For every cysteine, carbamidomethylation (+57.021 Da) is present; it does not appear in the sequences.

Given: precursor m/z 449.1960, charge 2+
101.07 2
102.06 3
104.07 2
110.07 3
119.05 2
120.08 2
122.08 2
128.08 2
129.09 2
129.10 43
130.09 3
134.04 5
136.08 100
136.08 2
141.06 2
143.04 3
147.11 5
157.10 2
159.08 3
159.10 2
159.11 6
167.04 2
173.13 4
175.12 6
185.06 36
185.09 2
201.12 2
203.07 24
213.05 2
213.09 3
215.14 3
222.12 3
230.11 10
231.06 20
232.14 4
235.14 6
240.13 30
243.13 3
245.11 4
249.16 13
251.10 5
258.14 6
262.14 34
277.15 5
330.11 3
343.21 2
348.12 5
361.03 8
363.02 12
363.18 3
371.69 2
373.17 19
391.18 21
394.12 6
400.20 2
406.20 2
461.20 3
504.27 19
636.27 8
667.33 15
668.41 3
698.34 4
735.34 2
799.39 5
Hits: {"DDYIEKD": "98%"}
Modified residues: none
Elemental formula: C38H56N8O17
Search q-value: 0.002
Source protein: Ribulose bisphosphate carboxylase large chain (rbcL, P06292)
Location: 351-357
Protein's organism: Marchantia polymorpha
Peptide ends: one end was not made by the enzyme
Peak annotations: 134.04 = y1 | 262.14 = y2 | 391.18 = y3 | 504.27 = y4 | 667.33 = y5 | 231.06 = b2 | 394.12 = b3 | 245.11 = y2-NH3 | 373.17 = y3-H2O | 213.05 = b2-H2O | 203.07 = a2 | 215.14 = int. IE-CO | 240.13 = int. EK-H2O | 243.13 = int. IE | 249.16 = int. YI-CO | 258.14 = int. EK | 277.15 = int. YI | 406.20 = int. YIE | 102.06 = immonium E | 136.08 = immonium Y

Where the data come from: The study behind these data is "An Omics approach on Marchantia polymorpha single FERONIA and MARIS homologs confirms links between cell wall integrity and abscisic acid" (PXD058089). Sample from Marchantia polymorpha. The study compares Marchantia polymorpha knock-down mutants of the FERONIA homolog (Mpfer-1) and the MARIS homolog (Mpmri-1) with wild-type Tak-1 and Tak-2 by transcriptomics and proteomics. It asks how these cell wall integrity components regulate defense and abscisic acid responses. Proteolytic enzyme: trypsin. Acquired on Q Exactive Plus with HCD.